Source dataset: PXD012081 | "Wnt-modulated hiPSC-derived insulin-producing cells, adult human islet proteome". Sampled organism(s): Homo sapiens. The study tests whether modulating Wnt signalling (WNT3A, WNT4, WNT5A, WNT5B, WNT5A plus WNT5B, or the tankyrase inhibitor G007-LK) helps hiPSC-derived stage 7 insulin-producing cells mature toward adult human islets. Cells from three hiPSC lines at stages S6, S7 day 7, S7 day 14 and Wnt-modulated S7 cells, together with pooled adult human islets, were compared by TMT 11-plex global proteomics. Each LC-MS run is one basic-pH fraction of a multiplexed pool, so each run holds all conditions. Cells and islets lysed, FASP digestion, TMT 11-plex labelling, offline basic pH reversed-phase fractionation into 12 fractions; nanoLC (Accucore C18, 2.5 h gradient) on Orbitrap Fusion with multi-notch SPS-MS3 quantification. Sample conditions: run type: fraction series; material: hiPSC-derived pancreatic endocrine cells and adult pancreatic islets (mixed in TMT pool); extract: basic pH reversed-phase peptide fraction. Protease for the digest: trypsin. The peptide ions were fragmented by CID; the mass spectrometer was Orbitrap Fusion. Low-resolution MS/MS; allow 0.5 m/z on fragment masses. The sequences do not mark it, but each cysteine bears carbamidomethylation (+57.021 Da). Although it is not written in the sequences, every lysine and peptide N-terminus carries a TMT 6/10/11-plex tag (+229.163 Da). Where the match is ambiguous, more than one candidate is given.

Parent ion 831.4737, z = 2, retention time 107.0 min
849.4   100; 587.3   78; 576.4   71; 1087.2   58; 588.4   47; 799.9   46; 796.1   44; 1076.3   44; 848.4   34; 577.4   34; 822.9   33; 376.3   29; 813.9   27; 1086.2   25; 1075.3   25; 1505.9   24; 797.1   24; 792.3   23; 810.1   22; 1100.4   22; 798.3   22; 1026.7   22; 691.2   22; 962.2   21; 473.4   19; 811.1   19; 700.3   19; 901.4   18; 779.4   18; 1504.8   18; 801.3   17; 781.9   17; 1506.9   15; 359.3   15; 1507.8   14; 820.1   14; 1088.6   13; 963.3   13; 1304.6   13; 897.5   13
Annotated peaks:
- 376.3: y1 +K
- 576.4: y3 +SL
- 691.2: y4 +D
- 962.2: y7 +EAA
- 1075.3: y8 +L
- 359.3: b1 +E
- 587.3: b3 +LD
- 700.3: b4 +L
- 1086.2: b8
- 801.3: a5
- 577.4: y3+i
- 963.3: y7+i
Peptide: ELDLEAADSLK
Estimated probability: 98%
Lower-ranked matches: -
Mods: only the fixed ones
Formula: C67[13C]8H126N14[15N]2O25
Theoretical neutral mass: 1660.9289 Da
Error: +2.4 ppm
Share of listed intensity explained: 32%
From protein: Protein unc-13 homolog B (UNC13B, O14795)
Precursor neutral mass: 1660.933 Da
Residues whose order the peaks leave open: L2-D3, E5-A7, S9-L10